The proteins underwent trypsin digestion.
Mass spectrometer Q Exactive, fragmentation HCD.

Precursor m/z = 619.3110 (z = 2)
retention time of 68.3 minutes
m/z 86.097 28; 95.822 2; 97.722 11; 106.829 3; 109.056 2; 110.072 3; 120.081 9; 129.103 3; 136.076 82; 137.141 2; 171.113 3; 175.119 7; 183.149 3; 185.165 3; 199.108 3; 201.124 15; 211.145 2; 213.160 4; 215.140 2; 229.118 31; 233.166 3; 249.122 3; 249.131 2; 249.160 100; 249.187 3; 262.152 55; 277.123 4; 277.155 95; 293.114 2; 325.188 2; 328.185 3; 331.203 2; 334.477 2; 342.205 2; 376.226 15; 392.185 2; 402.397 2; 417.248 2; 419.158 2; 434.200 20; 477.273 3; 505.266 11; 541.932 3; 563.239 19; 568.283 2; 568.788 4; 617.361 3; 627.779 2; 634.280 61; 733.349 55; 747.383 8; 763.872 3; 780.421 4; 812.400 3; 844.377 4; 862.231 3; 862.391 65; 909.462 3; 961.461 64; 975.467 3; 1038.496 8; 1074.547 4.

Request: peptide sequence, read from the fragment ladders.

Precursor neutral mass is 1236.607 Da (m/z 619.3110, charge state 2+).

y-ion ladder, read starting at the C-terminus, from H2O plus a proton (19.018):
y1 175.119: +156.101 = R
y2 262.152: +87.033 = S
y4 434.200: +172.048 = maybe D + G; order not shown
y5 563.239: +129.039 = E
y6 634.280: +71.041 = A
y7 733.349: +99.069 = V
y8 862.391: +129.042 = E
y9 961.461: +99.070 = V
y10 1074.547: +113.086 = L/I
From the final y ion to the whole peptide (MH+): 163.07 = Y

We read the b series from the N-terminus, starting from a proton (1.007):
b2 277.155: +276.148 = maybe L/I + Y; order not shown
b3 376.226: +99.071 = V
b4 505.266: +129.040 = E

Putting the steps together: YLVEVAE[172.048 Da]SR. This is not a full sequence. Leu and Ile weigh the same, so both are written L.

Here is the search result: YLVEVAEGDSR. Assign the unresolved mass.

172.048 = GD (calculated 172.048)
The peptide's calculated mass is 1236.599 Da.

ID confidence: 99%
Peaks accounted for: {"y1 +R": 175.119, "y2 +S": 262.152, "y4 +GD": 434.200, "y5 +E": 563.239, "y6 +A": 634.280, "y7 +V": 733.349, "y8 +E": 862.391, "y9 +V": 961.461, "y10 +L": 1074.547, "b2 +YL": 277.155, "b3 +V": 376.226, "b4 +E": 505.266, "y8-H2O": 844.377, "a2": 249.160, "a4": 477.273, "int. VA": 171.113, "int. LV-CO": 185.165, "int. VE-CO": 201.124, "int. LV": 213.160, "int. VE": 229.118, "int. VEV": 328.185, "int. LVE": 342.205, "Imm-L/I": 86.097, "Imm-Y": 136.076}